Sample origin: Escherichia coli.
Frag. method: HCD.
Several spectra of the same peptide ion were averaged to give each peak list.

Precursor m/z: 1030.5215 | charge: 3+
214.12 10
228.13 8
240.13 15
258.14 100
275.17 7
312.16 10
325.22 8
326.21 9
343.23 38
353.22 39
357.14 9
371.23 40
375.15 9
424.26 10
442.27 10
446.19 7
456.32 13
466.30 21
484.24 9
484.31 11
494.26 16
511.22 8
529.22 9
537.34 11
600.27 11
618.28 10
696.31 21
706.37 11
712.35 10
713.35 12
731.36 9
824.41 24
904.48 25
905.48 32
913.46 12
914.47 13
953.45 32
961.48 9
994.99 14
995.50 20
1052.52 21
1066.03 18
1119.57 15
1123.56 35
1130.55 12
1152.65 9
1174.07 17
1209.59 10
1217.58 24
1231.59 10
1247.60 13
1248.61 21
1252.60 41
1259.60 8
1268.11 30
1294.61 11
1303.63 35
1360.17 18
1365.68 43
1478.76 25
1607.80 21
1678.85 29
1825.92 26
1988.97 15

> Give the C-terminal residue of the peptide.
Lysine [K].

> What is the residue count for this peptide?
Peptide length = 28 residues.

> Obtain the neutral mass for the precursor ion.
3088.543 Da, from (m/z − 1.00728) × 3.

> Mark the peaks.
b3-H2O+ 240.13; b3+ 258.14; y2+ 275.17; a4+ 343.23; b4-H2O+ 353.22; b4+ 371.23; int SSEA 375.15; a5+ 456.32; b5-H2O+ 466.30; b5+ 484.31; int YFAE 511.22; b6-H2O+ 537.34; y5+ 696.31; y6+ 824.41; y15++ 913.46; y7+ 953.45; y16++ 994.99; y16++ isotope 995.50; y8+ 1052.52; y18++ 1066.03; y9+ 1123.56; y19++ 1130.55; y20++ 1174.07; y21++ 1217.58; y10+ 1252.60; y22-NH3++ 1259.60; y22++ 1268.11; y23-H2O++ 1294.61; y23++ 1303.63; y24++ 1360.17; y11+ 1365.68; y12+ 1478.76; y13+ 1607.80; y14+ 1678.85; y15+ 1825.92; y16+ 1988.97

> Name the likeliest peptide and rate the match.
SIGLLATSSEAAYFAEIIEAVEKNC[Carbamidomethyl]FQK
Confidence in the match: 99%

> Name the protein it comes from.
HTH-type transcriptional repressor PurR (purR, P0ACP7), residues 61 to 88.

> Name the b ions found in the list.
b3, b4 and b5.